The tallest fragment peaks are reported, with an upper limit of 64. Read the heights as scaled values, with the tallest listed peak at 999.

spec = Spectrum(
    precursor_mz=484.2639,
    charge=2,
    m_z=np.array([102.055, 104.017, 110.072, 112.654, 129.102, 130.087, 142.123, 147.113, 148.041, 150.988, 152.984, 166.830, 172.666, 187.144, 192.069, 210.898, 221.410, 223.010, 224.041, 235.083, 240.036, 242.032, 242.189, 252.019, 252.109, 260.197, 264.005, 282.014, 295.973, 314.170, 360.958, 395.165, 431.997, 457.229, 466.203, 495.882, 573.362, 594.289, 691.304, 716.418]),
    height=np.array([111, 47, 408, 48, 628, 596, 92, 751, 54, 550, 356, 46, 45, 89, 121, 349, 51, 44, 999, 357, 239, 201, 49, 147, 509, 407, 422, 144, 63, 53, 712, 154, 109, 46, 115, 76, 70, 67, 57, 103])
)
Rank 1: NHE(+14.02)ALEIK, probability 90%
Mods: methylation on E3; Elemental formula: C42H70N12O14; Calculated mass: 966.5134 Da; Precursor error: -0.2 ppm; Matched intensity: 46%; Stretches of unproven order: N1-H2, L5-E6
Fragment assignments: {"102.06": "immonium E", "110.07": "immonium H", "129.10": "y1-H2O", "130.09": "y1-NH3", "147.11": "y1", "235.08": "b2-NH3", "252.11": "b2", "260.20": "y2", "314.17": "internal ALE", "395.17": "b3", "457.23": "internal E(+14.02)ALE", "466.20": "b4", "573.36": "y5", "691.30": "b6-NH3", "716.42": "y6"}

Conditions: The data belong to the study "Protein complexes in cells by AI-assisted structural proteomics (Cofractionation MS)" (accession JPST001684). organism=Bacillus subtilis subsp. subtilis str. 168. The sample: strain: 168. Protease used: trypsin. MS used: Q Exactive.